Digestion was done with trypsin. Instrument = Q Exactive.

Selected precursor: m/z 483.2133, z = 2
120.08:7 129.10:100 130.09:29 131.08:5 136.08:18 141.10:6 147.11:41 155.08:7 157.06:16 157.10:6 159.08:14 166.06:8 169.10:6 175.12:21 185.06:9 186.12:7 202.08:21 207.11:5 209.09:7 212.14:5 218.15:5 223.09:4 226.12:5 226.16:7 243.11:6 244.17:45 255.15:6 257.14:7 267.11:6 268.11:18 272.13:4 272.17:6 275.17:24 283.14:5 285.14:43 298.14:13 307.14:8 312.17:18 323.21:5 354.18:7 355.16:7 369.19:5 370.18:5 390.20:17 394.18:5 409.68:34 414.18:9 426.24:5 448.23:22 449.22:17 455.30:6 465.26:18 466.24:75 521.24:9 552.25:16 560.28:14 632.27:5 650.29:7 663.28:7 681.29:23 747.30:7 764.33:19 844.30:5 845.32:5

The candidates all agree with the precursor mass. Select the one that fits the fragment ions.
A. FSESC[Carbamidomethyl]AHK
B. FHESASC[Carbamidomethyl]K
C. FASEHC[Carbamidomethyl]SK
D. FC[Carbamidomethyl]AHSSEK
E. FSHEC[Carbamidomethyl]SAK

Pick B, FHESASC[Carbamidomethyl]K. A count of matched b and y ions gives 2 for A, 8 for B, 4 for C, 2 for D and 3 for E.

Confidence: high, 99%
What each peak is: y1-H2O at 129.10, b2 at 285.14, y1 at 147.11, y7 2+ at 409.68, y1-NH3 at 130.09, y6 at 681.29, y5-NH3 2+ at 268.11, y5 at 552.25, b3 at 414.18, y2 at 307.14, a2 at 257.14, F immonium at 120.08, y6-H2O at 663.28, y3 at 394.18